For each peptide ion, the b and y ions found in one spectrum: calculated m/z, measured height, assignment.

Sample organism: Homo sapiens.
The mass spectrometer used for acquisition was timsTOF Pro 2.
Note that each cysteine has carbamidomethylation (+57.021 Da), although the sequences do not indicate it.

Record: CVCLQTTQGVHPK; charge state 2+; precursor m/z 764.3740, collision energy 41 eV
260.106(73.6) (b2);381.224(57.3) (y3);420.137(61.8) (b3);480.293(46.4) (y4);533.221(50.9) (b4);537.314(80.9) (y5);
661.280(56.3) (b5);665.373(11.8) (y6);762.327(37.3) (b6);766.421(47.3) (y7);867.468(100.0) (y8);991.434(39.1) (b8);
995.527(82.7) (y9);1108.611(9.1) (y10);1147.523(9.1) (b10);1268.642(19.1) (y11);1284.582(8.2) (b11)

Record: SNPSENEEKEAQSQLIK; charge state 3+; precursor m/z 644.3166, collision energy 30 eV
588.372(80.5) (y5);651.849(90.3) (y11++);708.870(64.6) (y12++);758.295(77.9) (b7);773.391(75.2) (y13++);787.467(78.8) (y7);
816.907(93.8) (y14++);865.434(100.0) (y15++);916.510(43.4) (y8);922.455(8.0) (y16++);1044.605(16.8) (y9);1215.512(8.0) (b11)

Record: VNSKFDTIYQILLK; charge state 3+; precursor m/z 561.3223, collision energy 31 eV
260.197(50.9) (y2);373.281(57.7) (y3);486.365(53.4) (y4);576.314(41.7) (b5);614.424(66.3) (y5);627.361(54.0) (y10++);
655.343(59.5) (b11++);691.341(51.5) (b6);691.408(41.1) (y11++);734.924(35.0) (y12++);777.487(79.7) (y6);791.946(42.3) (y13++);
792.389(100.0) (b7);890.571(19.6) (y7);905.473(39.9) (b8);991.619(12.3) (y8);1106.646(33.1) (y9);1196.595(25.1) (b10);
1253.714(12.3) (y10)

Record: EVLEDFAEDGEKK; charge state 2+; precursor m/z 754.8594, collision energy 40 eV
342.202(100.0) (b3);461.272(57.4) (y4);576.299(59.8) (y5);705.341(76.2) (y6);776.378(82.0) (y7);923.447(40.2) (y8);
933.420(34.4) (b8);1038.474(39.4) (y9);1167.516(21.3) (y10);1280.600(38.5) (y11)

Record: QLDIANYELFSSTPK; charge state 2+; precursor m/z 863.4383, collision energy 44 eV
242.150(77.5) (b2);244.166(57.6) (y2);345.213(65.6) (y3);470.261(72.2) (b4);519.277(100.0) (y5);541.298(40.4) (b5);
655.341(51.0) (b6);666.346(38.4) (y6);908.472(33.1) (y8);1185.579(60.9) (y10)

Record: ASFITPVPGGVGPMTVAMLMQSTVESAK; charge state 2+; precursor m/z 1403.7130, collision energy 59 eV
306.145(40.0) (b3);419.229(59.2) (b4);434.225(75.8) (y4);520.277(74.2) (b5);533.293(57.5) (y5);617.329(57.5) (b6);
634.341(89.2) (y6);716.398(100.0) (b7);721.373(40.0) (y7);813.451(80.8) (b8);849.431(63.3) (y8);870.472(70.0) (b9);
927.493(60.8) (b10);980.472(41.7) (y9);1026.562(42.5) (b11);1083.583(40.8) (b12);1093.556(57.5) (y10);1394.702(20.8) (y13);
1412.724(17.5) (b15)

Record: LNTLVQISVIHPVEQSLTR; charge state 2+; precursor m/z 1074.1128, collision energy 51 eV
541.334(83.3) (b5);782.477(100.0) (b7);929.505(68.1) (y8);1066.564(33.3) (y9);1179.648(70.8) (y10);1365.749(80.6) (y12)

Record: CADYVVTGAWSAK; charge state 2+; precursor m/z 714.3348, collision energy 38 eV
305.182(39.2) (y3);347.102(18.0) (b3);491.261(31.3) (y4);510.165(48.2) (b4);562.298(57.9) (y5);609.234(45.3) (b5);
619.320(57.2) (y6);708.302(30.6) (b6);720.367(43.5) (y7);809.350(18.3) (b7);819.436(100.0) (y8);918.504(69.4) (y9);
937.408(21.2) (b9);1081.568(29.5) (y10);1196.595(23.4) (y11);1281.557(3.2) (b12)

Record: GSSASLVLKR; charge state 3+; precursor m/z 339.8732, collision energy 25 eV
303.214(55.4) (y2);314.729(51.0) (y5++);358.245(51.4) (y6++);416.298(100.0) (y3);422.250(26.1) (b9++);515.366(83.2) (y4);
628.450(41.0) (y5);715.482(52.6) (y6);786.520(22.1) (y7)

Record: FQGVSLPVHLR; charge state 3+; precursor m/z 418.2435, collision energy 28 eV
276.134(16.0) (b2);311.195(52.3) (y5++);425.262(81.2) (y3);432.224(23.1) (b4);519.256(5.7) (b5);524.330(31.2) (y4);
621.383(100.0) (y5);734.467(52.3) (y6);821.499(45.4) (y7);920.568(19.4) (y8);977.589(9.4) (y9)

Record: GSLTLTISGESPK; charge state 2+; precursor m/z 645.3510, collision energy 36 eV
359.193(62.7) (b4);517.262(69.0) (y5);573.324(46.5) (b6);604.294(53.5) (y6);717.378(27.5) (y7);818.425(100.0) (y8);
931.509(62.7) (y9);1032.557(75.3) (y10);1145.641(31.0) (y11)